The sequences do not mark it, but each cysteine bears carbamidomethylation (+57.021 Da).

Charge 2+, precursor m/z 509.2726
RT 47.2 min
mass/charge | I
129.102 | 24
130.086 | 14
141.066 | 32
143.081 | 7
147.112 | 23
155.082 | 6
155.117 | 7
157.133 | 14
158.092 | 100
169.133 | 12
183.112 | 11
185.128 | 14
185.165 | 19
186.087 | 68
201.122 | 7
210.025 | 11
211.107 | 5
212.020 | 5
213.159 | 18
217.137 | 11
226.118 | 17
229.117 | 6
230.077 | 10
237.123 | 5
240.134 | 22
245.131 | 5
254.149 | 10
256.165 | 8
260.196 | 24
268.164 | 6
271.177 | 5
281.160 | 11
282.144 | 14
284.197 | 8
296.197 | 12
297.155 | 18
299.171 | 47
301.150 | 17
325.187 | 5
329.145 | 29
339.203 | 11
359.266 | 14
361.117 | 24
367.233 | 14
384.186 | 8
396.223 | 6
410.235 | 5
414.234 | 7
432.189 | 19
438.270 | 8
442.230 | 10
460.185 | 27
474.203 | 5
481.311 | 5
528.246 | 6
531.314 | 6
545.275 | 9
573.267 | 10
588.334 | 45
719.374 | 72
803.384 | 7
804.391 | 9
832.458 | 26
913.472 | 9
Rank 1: NAIMGGDVIK
Confidence: 0.99
Competing matches: none close
Molecular formula: C43H76N12O14S | Calculated mass: 1016.5325 Da | Bonds covered: 7 of 9 | Precursor neutral mass: 1016.531 Da | Residues the ladder does not order: N1-A2, G6-D7
Fragment matches:
| m/z | ion |
|---|---|
| 129.102 | y1-H2O+ |
| 130.086 | y1-NH3+ |
| 147.112 | y1+ |
| 157.133 | AI-CO internal |
| 158.092 | a2+ |
| 185.128 | AI internal |
| 185.165 | VI-CO internal |
| 186.087 | b2+ |
| 213.159 | VI internal |
| 217.137 | IM-CO internal |
| 230.077 | GGD internal |
| 245.131 | IM internal |
| 260.196 | y2+ |
| 271.177 | a3+ |
| 281.160 | b3-H2O+ |
| 282.144 | b3-NH3+ |
| 299.171 | b3+ |
| 329.145 | GGDV internal |
| 359.266 | y3+ |
| 361.117 | MGGD internal |
| 531.314 | y5+ |
| 588.334 | y6+ |
| 719.374 | y7+ |
| 832.458 | y8+ |

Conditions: Sample conditions: organism: Clostridium kluyveri-dominated enrichment culture; material: cell pellet; medium: mineral medium. The protease here was trypsin. MS2 spectra: HCD, acquired on Q Exactive.